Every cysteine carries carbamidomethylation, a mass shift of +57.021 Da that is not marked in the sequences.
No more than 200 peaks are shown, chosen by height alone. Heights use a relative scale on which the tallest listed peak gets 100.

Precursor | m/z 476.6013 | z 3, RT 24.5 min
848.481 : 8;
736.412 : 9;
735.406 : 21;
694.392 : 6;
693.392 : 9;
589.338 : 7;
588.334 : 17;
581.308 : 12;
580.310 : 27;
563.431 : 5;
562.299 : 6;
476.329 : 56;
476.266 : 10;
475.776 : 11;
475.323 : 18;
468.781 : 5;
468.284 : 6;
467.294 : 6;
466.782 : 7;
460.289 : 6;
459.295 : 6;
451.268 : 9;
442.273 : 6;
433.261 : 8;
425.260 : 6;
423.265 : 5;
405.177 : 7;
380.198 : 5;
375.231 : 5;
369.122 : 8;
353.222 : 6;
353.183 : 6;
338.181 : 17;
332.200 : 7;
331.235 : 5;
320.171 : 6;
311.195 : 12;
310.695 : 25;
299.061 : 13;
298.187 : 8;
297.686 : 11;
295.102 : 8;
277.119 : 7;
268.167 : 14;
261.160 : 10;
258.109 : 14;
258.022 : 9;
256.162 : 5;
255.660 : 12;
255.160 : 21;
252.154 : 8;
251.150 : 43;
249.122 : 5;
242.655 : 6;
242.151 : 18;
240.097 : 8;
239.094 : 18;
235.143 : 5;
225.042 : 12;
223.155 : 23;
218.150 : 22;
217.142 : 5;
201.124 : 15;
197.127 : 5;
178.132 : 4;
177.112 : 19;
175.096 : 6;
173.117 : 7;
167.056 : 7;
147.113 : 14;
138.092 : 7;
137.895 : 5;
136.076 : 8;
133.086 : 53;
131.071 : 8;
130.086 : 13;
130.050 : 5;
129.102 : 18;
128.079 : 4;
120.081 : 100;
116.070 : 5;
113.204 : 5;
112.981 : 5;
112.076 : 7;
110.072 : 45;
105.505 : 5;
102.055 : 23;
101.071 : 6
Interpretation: HLSLELFEQIAK [99%]
Mods: none
Molecular formula: C66H106N16O19
Mass error: +0.0 ppm
Matched intensity: 52%
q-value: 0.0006
Taxon: Pteropus alecto
Order not fixed by the main ion series: H1-L2
Peak identities:
147.113,y1
218.150,y2
331.235,y3
459.295,y4
588.334,y5
735.406,y6
848.481,y7
251.150,b2
338.181,b3
451.268,b4
580.310,b5
693.392,b6
129.102,y1-18
130.086,y1-17
201.124,y2-17
442.273,y4-17
320.171,b3-18
433.261,b4-18
562.299,b5-18
223.155,a2
240.097,int EQ-18
242.151,int QI
249.122,int FE-28
258.109,int EQ
261.160,int LF
277.119,int FE
405.177,int FEQ
101.071,Imm-Q
102.055,Imm-E
110.072,Imm-H
120.081,Imm-F
252.154,b2 isotope
581.308,b5 isotope
589.338,y5 isotope
694.392,b6 isotope
736.412,y6 isotope

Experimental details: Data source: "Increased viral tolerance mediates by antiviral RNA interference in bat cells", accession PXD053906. organism=Pteropus alecto. Sample details: strain: PaKi (bat kidney cell line); material: cell lysate immunoprecipitate; treatment: Sindbis virus (SINV-GFP) infection; dose: MOI 0.5; time: 24 h post infection; extract: J2 anti-dsRNA antibody pull-down. Proteins were proteolysed with trypsin. Fragmentation: HCD; instrument: Q Exactive HF.